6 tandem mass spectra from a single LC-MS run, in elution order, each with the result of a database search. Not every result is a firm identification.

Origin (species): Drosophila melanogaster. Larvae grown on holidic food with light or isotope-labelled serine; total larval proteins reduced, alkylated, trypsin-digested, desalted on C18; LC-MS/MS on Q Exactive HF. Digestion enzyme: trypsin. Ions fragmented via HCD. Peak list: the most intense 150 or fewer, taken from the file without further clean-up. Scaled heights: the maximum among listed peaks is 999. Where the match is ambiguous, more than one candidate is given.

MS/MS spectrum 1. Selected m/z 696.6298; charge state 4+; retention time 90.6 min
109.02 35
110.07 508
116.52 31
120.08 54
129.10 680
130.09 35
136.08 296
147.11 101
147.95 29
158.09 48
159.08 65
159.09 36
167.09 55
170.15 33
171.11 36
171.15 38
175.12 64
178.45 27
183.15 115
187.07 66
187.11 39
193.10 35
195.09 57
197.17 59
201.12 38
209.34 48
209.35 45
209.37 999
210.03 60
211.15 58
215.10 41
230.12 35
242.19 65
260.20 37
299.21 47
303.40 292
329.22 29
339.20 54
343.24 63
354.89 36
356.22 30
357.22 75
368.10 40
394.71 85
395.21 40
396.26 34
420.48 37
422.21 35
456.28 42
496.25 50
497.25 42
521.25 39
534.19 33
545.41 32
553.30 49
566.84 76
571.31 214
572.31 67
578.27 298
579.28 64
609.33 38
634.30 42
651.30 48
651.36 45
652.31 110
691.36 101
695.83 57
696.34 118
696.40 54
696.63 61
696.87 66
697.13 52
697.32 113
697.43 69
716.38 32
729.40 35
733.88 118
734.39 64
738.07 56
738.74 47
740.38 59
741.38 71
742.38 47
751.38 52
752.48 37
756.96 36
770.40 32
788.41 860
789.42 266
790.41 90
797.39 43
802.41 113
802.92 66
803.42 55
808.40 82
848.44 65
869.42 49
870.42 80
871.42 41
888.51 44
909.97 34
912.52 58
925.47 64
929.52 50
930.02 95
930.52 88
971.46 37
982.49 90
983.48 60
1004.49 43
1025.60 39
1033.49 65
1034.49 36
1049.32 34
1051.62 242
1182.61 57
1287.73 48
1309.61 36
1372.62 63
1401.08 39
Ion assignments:
110.07 Imm-H
158.09 y1-NH3
175.12 y1
242.19 b2
299.21 int AKV
329.22 a3
339.20 b3-H2O
357.22 b3
394.71 y8(2+)
395.21 int SIGH
396.26 int PAKV
456.28 b4
521.25 y5
553.30 b5-H2O
571.31 b5
572.31 b5 13C
578.27 y6
579.28 y6 13C
691.36 y7
733.88 y16(2+)
734.39 y16(2+) 13C
738.07 y23(3+)
770.40 y8-H2O
788.41 y8
789.42 y8 13C
790.41 y8 13C2
802.41 y17(2+)
802.92 y17(2+) 13C
803.42 y17(2+) 13C2
925.47 y9
929.52 b19(2+)
930.02 b19(2+) 13C
930.52 b19(2+) 13C2
982.49 y10
1182.61 y12
Proposed sequence: KLDVDPAKVNVHGGAVSIGHPIGMSGAR via the M+1 peak - 95%
Modifications: none | Bonds covered: 14 of 27 | Species: Drosophila melanogaster

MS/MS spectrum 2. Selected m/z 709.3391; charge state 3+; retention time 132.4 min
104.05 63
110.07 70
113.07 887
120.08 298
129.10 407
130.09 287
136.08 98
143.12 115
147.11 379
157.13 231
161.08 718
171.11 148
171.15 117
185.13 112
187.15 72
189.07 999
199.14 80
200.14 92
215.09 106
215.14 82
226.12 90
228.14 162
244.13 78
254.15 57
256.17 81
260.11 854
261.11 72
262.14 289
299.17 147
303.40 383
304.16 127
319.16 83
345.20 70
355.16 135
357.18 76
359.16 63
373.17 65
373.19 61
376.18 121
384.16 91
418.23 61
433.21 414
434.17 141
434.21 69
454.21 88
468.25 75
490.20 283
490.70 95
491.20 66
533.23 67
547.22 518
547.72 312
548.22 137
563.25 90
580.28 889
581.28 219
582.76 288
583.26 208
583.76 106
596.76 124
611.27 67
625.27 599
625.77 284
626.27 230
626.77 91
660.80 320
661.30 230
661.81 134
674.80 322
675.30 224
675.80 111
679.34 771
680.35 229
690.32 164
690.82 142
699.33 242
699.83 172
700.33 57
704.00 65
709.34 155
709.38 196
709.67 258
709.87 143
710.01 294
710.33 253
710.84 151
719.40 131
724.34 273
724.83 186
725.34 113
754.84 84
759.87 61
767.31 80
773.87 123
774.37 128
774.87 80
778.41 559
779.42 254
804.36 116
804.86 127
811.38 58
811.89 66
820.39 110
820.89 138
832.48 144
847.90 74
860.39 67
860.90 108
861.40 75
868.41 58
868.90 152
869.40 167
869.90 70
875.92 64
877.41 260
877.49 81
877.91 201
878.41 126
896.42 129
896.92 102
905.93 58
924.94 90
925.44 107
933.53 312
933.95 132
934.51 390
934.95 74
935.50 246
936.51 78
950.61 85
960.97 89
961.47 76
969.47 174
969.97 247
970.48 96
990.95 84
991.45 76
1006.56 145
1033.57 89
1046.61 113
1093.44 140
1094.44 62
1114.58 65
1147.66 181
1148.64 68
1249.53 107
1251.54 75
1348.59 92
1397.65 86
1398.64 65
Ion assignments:
104.05 Imm-M
120.08 Imm-F
129.10 y1-H2O
130.09 y1-NH3
147.11 y1
157.13 int AL-CO
161.08 a2
171.15 int VV-CO
185.13 int AL
189.07 b2
199.14 int VV
200.14 int LN-CO
228.14 int LN
244.13 y2-H2O
256.17 int VGV
260.11 b3
261.11 b3 13C
262.14 y2
299.17 int ALN
345.20 a4
359.16 y3-NH3
373.19 b4
376.18 y3
433.21 y4
434.17 int FGND
434.21 y4 13C
563.25 y5-NH3
580.28 y5
581.28 y5 13C
679.34 y6
680.35 y6 13C
709.34 precursor(3+)
709.67 precursor(3+) 13C
710.01 precursor(3+) 13C2
754.84 y14-H2O(2+)
767.31 b7
778.41 y7
779.42 y7 13C
811.38 y15-H2O(2+)
811.89 y15-H2O(2+) 13C
820.39 y15(2+)
820.89 y15(2+) 13C
868.41 y16-H2O(2+)
868.90 y16-NH3(2+)
869.40 y16-NH3(2+) 13C
869.90 y16-NH3(2+) 13C2
877.41 y16(2+)
877.49 y8
877.91 y16(2+) 13C
878.41 y16(2+) 13C2
924.94 y17-H2O(2+)
925.44 y17-H2O(2+) 13C
933.95 y17(2+)
934.51 y9
960.97 y18-NH3(2+)
961.47 y18-NH3(2+) 13C
969.47 y18(2+)
969.97 y18(2+) 13C
970.48 y18(2+) 13C2
1033.57 y10
1093.44 b10
1094.44 b10 13C
1249.53 b12
1348.59 b13
Proposed sequence: GMALNLEPDNVGVVVFGNDK with a calcium ion in place of two protons (+37.947 Da) (unlocalised) - 90%
Species: Drosophila melanogaster

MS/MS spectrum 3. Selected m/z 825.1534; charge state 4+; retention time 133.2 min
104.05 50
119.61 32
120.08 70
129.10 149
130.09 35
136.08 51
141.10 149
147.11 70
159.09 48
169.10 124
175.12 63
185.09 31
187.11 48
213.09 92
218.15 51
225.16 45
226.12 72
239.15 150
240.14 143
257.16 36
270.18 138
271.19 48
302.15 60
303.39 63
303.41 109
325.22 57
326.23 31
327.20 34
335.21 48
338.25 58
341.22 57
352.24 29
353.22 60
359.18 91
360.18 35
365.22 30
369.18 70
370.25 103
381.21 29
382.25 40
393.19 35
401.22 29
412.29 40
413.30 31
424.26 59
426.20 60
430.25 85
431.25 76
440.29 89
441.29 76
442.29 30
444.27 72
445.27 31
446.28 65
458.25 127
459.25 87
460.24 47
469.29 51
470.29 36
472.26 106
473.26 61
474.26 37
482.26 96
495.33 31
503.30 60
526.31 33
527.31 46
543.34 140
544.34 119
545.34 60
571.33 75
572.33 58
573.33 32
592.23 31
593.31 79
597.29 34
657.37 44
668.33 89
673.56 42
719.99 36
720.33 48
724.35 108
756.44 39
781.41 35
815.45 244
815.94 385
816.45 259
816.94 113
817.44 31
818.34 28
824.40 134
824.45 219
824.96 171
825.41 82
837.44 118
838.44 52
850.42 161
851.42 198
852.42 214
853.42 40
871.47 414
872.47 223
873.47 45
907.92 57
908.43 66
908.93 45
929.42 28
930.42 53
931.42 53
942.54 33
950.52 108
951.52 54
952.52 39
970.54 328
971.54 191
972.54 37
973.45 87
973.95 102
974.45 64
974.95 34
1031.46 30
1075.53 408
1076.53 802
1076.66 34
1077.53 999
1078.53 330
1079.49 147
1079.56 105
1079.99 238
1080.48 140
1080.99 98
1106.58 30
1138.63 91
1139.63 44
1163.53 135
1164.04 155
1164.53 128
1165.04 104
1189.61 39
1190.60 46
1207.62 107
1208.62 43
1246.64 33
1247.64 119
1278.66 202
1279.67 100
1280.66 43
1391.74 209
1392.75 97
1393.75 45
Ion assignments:
104.05 Imm-M
120.08 Imm-F
129.10 y1-H2O
130.09 y1-NH3
136.08 Imm-Y
147.11 y1
159.09 Imm-W
169.10 b2-NH3
218.15 y2
365.22 int VPAP
369.18 int PGVD
381.21 y3
446.28 b4
482.26 y4
503.30 b5
597.29 y5
657.37 b7
668.33 y6
719.99 y19(3+)
720.33 y19(3+) 13C
756.44 b8
781.41 y7
871.47 b9
872.47 b9 13C
873.47 b9 13C2
907.92 y16(2+)
908.43 y16(2+) 13C
908.93 y16(2+) 13C2
942.54 a10
970.54 b10
971.54 b10 13C
972.54 b10 13C2
973.45 y17(2+)
973.95 y17(2+) 13C
974.45 y17(2+) 13C2
974.95 y17(2+) 13C3
1079.49 y19(2+)
1079.99 y19(2+) 13C
1138.63 b12
1139.63 b12 13C
1163.53 y21(2+)
1164.04 y21(2+) 13C
1164.53 y21(2+) 13C2
1165.04 y21(2+) 13C3
Proposed sequence: KGFIGPGVDVPAPDMGTGEREMSWIADTYAK via the M+2 peak - 99%
Modifications: none | Bonds covered: 16 of 30 | Species: Drosophila melanogaster

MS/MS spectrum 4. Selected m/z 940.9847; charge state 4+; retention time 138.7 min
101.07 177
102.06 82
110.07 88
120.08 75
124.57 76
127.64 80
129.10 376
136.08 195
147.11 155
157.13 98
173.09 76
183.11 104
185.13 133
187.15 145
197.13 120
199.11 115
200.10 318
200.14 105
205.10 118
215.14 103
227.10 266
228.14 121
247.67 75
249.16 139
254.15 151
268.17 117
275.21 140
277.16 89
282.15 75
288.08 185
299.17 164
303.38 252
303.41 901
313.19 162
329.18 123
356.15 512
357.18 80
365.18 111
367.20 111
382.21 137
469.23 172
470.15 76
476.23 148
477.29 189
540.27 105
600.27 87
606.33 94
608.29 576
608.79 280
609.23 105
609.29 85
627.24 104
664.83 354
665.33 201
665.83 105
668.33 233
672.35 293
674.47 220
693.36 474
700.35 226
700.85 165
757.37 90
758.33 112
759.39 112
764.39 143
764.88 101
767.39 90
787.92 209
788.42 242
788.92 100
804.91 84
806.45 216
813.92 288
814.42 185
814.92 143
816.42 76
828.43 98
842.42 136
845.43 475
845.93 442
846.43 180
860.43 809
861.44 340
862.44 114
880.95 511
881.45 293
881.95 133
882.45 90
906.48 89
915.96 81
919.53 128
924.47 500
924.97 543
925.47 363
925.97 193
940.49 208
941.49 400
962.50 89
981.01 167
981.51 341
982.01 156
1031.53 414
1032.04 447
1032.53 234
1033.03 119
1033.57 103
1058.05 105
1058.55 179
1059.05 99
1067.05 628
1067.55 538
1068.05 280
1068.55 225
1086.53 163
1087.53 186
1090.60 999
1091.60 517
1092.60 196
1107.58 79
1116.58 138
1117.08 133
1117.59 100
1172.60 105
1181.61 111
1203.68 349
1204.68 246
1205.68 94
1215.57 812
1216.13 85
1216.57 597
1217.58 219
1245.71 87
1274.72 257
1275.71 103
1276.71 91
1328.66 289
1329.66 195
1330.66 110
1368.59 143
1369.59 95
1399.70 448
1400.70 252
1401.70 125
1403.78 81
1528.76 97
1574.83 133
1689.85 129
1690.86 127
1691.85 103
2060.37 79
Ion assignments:
101.07 Imm-Q
102.06 Imm-E
129.10 y1-H2O
147.11 y1
157.13 int IA-CO
173.09 int AT
185.13 int IA
187.15 int TI-CO
197.13 int PV
199.11 int TP
200.10 int AQ
200.14 int QV-CO
205.10 a2
215.14 int TI
227.10 int PE
228.14 int QV
275.21 y2
288.08 int N(+0.98)GD
299.17 int AQV
313.19 int IAQ
356.15 int PEE
469.23 int PEEI
476.23 b4
477.29 y4
540.27 int PEEIA
606.33 y5
608.29 b11(2+)
608.79 b11(2+) 13C
664.83 b12(2+)
665.33 b12(2+) 13C
665.83 b12(2+) 13C2
668.33 int PEEIAQ
672.35 b6
693.36 y6
700.35 b13(2+)
700.85 b13(2+) 13C
764.39 b14(2+)
764.88 b14(2+) 13C
787.92 y15(2+)
788.42 y15(2+) 13C
788.92 y15(2+) 13C2
804.91 b15-H2O(2+)
806.45 y7
813.92 b15(2+)
814.42 b15(2+) 13C
814.92 b15(2+) 13C2
842.42 b8-H2O
845.43 y16(2+)
845.93 y16(2+) 13C
846.43 y16(2+) 13C2
860.43 b8
861.44 b8 13C
862.44 b8 13C2
880.95 y17(2+)
881.45 y17(2+) 13C
881.95 y17(2+) 13C2
882.45 y17(2+) 13C3
915.96 y18-NH3(2+)
919.53 y8
924.47 y18(2+)
924.97 y18(2+) 13C
925.47 y18(2+) 13C2
925.97 y18(2+) 13C3
940.49 precursor(4+)
981.01 y19(2+)
981.51 y19(2+) 13C
982.01 y19(2+) 13C2
1031.53 y20(2+)
1032.04 y20(2+) 13C
1032.53 y20(2+) 13C2
1033.03 y20(2+) 13C3
1033.57 y9
1058.05 y21-H2O(2+)
1058.55 y21-H2O(2+) 13C
1059.05 y21-H2O(2+) 13C2
1067.05 y21(2+)
1067.55 y21(2+) 13C
1068.05 y21(2+) 13C2
1068.55 y21(2+) 13C3
1086.53 b10
1087.53 b10 13C
1090.60 y10
1091.60 y10 13C
1092.60 y10 13C2
1107.58 y22-H2O(2+)
1116.58 y22(2+)
1117.08 y22(2+) 13C
1117.59 y22(2+) 13C2
1203.68 y11
1204.68 y11 13C
1205.68 y11 13C2
1215.57 b11
1216.13 y24(2+)
1216.57 b11 13C
1217.58 b11 13C2
1274.72 y12
1275.71 y12 13C
1276.71 y12 13C2
1328.66 b12
1329.66 b12 13C
1330.66 b12 13C2
1399.70 b13
1400.70 b13 13C
1401.70 b13 13C2
1574.83 y15
1689.85 y16
1690.86 y16 13C
Proposed sequence: TMSRPVSTPEEIAQVATISAN(+0.98)GDQAIGNLISEAMKK via the M+2 peak - 90%
Modifications: deamidation on N21 | Bonds covered: 26 of 35 | Species: Drosophila melanogaster

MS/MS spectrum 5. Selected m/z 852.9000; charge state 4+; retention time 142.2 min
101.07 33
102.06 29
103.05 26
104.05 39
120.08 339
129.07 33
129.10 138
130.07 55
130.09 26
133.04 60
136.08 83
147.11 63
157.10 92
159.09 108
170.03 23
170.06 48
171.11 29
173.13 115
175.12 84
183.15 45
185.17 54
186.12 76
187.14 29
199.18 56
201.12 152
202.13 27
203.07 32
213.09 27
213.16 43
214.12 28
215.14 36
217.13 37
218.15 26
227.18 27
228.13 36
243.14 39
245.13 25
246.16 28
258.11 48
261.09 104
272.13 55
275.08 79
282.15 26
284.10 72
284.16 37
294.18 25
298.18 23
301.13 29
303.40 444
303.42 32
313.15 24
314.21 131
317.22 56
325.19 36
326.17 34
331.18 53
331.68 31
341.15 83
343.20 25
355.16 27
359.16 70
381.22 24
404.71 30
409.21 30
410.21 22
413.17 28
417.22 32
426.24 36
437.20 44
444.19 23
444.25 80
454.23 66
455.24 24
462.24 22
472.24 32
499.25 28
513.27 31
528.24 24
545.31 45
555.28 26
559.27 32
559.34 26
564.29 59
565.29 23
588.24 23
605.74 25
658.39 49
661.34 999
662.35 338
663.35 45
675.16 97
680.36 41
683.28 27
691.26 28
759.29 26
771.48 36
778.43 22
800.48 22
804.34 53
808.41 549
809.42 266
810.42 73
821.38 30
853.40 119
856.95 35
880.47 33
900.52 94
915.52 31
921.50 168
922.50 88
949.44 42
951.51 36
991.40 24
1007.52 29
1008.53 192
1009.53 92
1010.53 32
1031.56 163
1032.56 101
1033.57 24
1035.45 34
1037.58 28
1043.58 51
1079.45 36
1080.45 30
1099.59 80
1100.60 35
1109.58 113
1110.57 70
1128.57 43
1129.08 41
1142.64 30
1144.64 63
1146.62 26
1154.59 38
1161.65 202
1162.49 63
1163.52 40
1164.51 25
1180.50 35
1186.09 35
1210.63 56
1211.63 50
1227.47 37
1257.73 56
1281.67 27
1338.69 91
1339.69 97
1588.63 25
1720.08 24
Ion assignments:
101.07 Imm-Q
102.06 Imm-E
104.05 Imm-M
120.08 Imm-F
129.07 int GA
129.10 a2
133.04 Imm-C(cam)
157.10 b2
171.11 int IG
173.13 int SI-CO
175.12 y1
187.14 int TI-CO
201.12 int SI
202.13 int SI 13C
203.07 int DS
215.14 int TI
217.13 int FP-CO
243.14 int EI
245.13 int FP
258.11 int GAE
272.13 b3
275.08 int C(+57.02)N
331.18 y5(2+)
331.68 y5(2+) 13C
341.15 b4-H2O
343.20 int IGAT
359.16 b4
404.71 y6(2+)
417.22 y3
444.25 a5
454.23 b5-H2O
455.24 b5-H2O 13C
472.24 b5
559.27 b6
564.29 y4
565.29 y4 13C
661.34 y5
662.35 y5 13C
663.35 y5 13C2
808.41 y6
809.42 y6 13C
810.42 y6 13C2
921.50 y7
922.50 y7 13C
1008.53 y8
1009.53 y8 13C
1010.53 y8 13C2
1079.45 b11
1080.45 b11 13C
1109.58 y9
1110.57 y9 13C
1162.49 b12-H2O
1180.50 b12
1210.63 y10
1211.63 y10 13C
1281.67 y11
1338.69 y12
1339.69 y12 13C
Proposed sequence: GVDSISC(+57.02)TGMATIC(+57.02)NMGAEIGATTSLFPFNQR via the M+2 peak - 95%
Modifications: carbamidomethylation on C7 and carbamidomethylation on C14 | Bonds covered: 18 of 31 | Species: Drosophila melanogaster

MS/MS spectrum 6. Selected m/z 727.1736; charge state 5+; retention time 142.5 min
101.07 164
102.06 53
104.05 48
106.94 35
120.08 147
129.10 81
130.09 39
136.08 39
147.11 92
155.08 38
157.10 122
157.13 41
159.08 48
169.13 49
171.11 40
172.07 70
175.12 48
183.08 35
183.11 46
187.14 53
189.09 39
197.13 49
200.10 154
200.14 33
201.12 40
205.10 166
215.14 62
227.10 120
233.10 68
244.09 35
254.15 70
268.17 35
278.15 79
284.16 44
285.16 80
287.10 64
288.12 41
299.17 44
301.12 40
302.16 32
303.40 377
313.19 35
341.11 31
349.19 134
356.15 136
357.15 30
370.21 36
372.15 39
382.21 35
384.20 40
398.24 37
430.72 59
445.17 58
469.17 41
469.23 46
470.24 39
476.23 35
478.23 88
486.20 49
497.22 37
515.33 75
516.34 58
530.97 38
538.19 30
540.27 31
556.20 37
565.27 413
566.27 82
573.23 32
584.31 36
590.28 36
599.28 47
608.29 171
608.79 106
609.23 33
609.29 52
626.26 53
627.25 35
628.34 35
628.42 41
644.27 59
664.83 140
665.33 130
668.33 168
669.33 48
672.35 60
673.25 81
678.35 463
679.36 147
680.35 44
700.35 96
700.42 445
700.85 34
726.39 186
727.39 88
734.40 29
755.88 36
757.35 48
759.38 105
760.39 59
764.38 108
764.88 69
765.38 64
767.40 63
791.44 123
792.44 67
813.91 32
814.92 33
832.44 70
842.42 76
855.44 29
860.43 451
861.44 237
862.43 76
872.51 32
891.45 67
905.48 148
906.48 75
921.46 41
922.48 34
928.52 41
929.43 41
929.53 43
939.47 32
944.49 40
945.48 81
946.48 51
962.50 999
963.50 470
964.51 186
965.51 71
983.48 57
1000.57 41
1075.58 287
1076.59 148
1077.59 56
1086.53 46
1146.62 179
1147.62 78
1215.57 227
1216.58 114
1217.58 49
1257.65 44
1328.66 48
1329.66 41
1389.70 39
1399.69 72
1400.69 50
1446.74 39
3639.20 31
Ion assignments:
101.07 Imm-Q
102.06 Imm-E
104.05 Imm-M
129.10 y1-H2O
130.09 y1-NH3
147.11 y1
159.08 int SA
169.13 int PV-CO
171.11 int VA
172.07 int NG
183.11 int IS-H2O
187.14 int TI-CO
189.09 int ST
197.13 int PV
200.10 int AQ
201.12 int IS
205.10 a2
215.14 int TI
227.10 int PE
233.10 b2
244.09 int DQ
278.15 y2
284.16 int PVS
285.16 int IGN
287.10 int NGD
288.12 int SEA
299.17 int AQV
301.12 int GDQ
313.19 int IAQ
349.19 y3
356.15 int PEE
357.15 int PEE 13C
370.21 int AQVA
372.15 int GDQA
398.24 int IGNL
430.72 b8(2+)
469.23 int PEEI
476.23 b4
478.23 y4
540.27 int PEEIA
565.27 y5
566.27 y5 13C
599.28 b11-H2O(2+)
608.29 b11(2+)
608.79 b11(2+) 13C
609.29 b11(2+) 13C2
664.83 b12(2+)
665.33 b12(2+) 13C
668.33 int PEEIAQ
669.33 int PEEIAQ 13C
672.35 b6
678.35 y6
679.36 y6 13C
680.35 y33(5+)
700.35 b13(2+)
700.85 b13(2+) 13C
759.38 b7
760.39 b7 13C
764.38 b14(2+)
764.88 b14(2+) 13C
765.38 b14(2+) 13C2
791.44 y7
792.44 y7 13C
813.91 b15(2+)
832.44 a8
842.42 b8-H2O
860.43 b8
861.44 b8 13C
862.43 b8 13C2
891.45 b17-NH3(2+)
905.48 y8
906.48 y8 13C
939.47 b9-H2O
944.49 y9-H2O
945.48 y9-NH3
946.48 y9-NH3 13C
962.50 y9
963.50 y9 13C
964.51 y9 13C2
965.51 y9 13C3
1075.58 y10
1076.59 y10 13C
1077.59 y10 13C2
1086.53 b10
1146.62 y11
1147.62 y11 13C
1215.57 b11
1216.58 b11 13C
1217.58 b11 13C2
1257.65 y12-NH3
1328.66 b12
1329.66 b12 13C
1389.70 y13
1399.69 b13
1400.69 b13 13C
1446.74 y14
Proposed sequence: TMSRPVSTPEEIAQVATISANGDQAIGNLISEAMK via the M+2 peak - 80%; or TMSRPVSTPEEIAQVATISAN(+0.98)GDQAIGNLISEAMK via the M+1 peak - 20%
Species: Drosophila melanogaster